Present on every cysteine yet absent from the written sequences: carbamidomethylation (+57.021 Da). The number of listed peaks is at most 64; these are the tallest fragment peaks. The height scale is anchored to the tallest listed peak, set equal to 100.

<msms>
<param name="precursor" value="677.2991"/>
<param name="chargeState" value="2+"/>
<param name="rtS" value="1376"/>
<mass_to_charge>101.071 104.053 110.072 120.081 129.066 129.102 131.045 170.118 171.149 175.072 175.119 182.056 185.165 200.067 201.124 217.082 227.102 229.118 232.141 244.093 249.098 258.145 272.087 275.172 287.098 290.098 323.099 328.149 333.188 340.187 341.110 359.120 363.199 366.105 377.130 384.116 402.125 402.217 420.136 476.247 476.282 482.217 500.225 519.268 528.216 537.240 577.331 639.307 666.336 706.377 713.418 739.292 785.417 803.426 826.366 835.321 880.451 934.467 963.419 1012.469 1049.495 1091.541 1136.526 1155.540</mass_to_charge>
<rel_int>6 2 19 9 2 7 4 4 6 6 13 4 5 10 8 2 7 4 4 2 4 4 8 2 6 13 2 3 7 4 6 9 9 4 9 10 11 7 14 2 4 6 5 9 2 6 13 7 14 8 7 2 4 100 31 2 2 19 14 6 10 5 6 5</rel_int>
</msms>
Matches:
1. FDQHCFWTGR (confidence 90%)
Chemical formula: C61H80N18O16S | Calculated mass: 1352.5720 Da | Bonds covered: 7 of 9 | Organism: Mus musculus | Neutral mass: 1352.584 Da
Assignments: 175.12 -> y1, 232.14 -> y2, 333.19 -> y3, 519.27 -> y4, 666.34 -> y5, 826.37 -> y6, 963.42 -> y7, 482.22 -> y7++, 528.22 -> b4, 835.32 -> b6, 537.24 -> y8-H2O++, 500.23 -> a4, 101.07 -> immonium Q, 110.07 -> immonium H, 120.08 -> immonium F

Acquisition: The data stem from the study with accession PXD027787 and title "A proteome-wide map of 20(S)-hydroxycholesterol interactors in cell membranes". organism=Mus musculus. Conditions of this sample: strain: NIH3T3; material: cell lysate; extract: biotinylated 20(S)-hydroxycholesterol probe pulldown. enzyme=trypsin. Dissociation method: HCD.